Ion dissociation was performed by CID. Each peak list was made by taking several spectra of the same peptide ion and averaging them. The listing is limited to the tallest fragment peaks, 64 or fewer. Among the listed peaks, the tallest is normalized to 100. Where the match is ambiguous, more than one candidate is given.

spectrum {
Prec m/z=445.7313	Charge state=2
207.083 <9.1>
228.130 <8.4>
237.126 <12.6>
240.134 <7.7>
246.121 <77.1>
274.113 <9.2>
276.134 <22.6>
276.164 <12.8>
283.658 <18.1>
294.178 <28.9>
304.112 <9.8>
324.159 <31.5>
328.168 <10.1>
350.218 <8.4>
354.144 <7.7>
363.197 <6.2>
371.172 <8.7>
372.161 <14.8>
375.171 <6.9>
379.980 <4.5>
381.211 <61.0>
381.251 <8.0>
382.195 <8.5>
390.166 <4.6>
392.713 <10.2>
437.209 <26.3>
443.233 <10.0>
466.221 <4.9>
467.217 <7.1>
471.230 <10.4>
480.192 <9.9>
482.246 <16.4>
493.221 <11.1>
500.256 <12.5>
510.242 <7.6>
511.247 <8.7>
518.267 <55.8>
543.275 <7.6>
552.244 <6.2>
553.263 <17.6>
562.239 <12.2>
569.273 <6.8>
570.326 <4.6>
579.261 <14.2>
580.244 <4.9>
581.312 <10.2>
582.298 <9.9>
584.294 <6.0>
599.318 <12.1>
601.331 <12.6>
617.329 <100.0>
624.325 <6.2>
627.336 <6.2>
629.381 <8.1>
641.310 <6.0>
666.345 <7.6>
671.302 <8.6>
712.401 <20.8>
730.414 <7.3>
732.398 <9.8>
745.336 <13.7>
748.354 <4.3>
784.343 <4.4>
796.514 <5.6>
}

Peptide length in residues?
The peptide has 7 residues.

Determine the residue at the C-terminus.
K, that is, lysine.

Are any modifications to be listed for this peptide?
Yes; carbamidomethylation on C1.

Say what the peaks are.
[(294.18, "y2 +FK"), (381.21, "y3 +S"), (518.27, "y4 +H"), (617.33, "y5 +V"), (730.41, "y6 +I"), (274.11, "b2 +C[+57.0215]I"), (510.24, "b4 +VH"), (276.16, "y2-18"), (363.20, "y3-18"), (500.26, "y4-18"), (599.32, "y5-18"), (712.40, "y6-18"), (579.26, "b5-18"), (246.12, "a2"), (482.25, "a4"), (437.21, "precursor-17(2+)"), (237.13, "internal VH"), (324.16, "internal VHS"), (350.22, "internal IVH"), (372.16, "internal HSF"), (471.23, "internal VHSF")]

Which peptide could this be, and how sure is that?
#1 C[+57.0215]IVHSFK (0.99)

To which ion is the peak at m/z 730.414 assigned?
The peak at m/z 730.414 is y6: the last 6 residues (IVHSFK), charge 1+.

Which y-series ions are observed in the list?
y2, y3, y4, y5 and y6.